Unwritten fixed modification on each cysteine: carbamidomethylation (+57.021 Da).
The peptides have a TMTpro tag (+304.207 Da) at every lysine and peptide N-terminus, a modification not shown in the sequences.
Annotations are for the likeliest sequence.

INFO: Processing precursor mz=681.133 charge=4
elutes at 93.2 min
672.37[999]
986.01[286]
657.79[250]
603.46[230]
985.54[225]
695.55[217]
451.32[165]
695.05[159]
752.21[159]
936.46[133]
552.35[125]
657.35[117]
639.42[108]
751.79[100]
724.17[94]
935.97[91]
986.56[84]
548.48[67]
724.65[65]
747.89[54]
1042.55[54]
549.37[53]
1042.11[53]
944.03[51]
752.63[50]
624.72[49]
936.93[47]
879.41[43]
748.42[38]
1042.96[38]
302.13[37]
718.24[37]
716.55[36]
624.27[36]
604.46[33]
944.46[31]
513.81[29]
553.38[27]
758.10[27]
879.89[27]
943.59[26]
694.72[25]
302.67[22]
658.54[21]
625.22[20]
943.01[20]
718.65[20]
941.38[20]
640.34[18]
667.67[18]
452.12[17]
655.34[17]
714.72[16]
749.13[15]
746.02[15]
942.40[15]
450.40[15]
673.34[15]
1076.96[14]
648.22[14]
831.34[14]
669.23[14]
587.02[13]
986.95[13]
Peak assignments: 451.32 [y1+]; 552.35 [y2+]; 553.38 [y2+ 13C]; 639.42 [y3+]; 640.34 [y3+ 13C]; 748.42 [b10-H2O++]; 936.46 [b13++]; 986.01 [b14++]; 1042.11 [b15++]
Proposed peptides:
1. IFAQDFAPYRDELVLSTK, 90%
Mods: only the fixed ones
Molecular formula: C114[13C]14H199N25[15N]4O35
Calculated monoisotopic mass: 2720.5034 Da
Explained intensity: 19%
Bonds covered: 5 of 17
Protein match: Putative ion channel subunit (KY5_5152c, A0A291QED4)
Species: Streptomyces formicae
Neutral mass: 2720.503 Da

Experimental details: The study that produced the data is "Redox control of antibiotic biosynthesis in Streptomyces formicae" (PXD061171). The material is from Streptomyces formicae. The sample: material: whole-cell biomass; medium: SFM agar; time: 5 days growth. Enzyme used for proteolysis: trypsin. Fragmentation was carried out by CID, with Orbitrap Eclipse as the instrument. Fragments were measured at unit resolution, so match them within 0.5 m/z.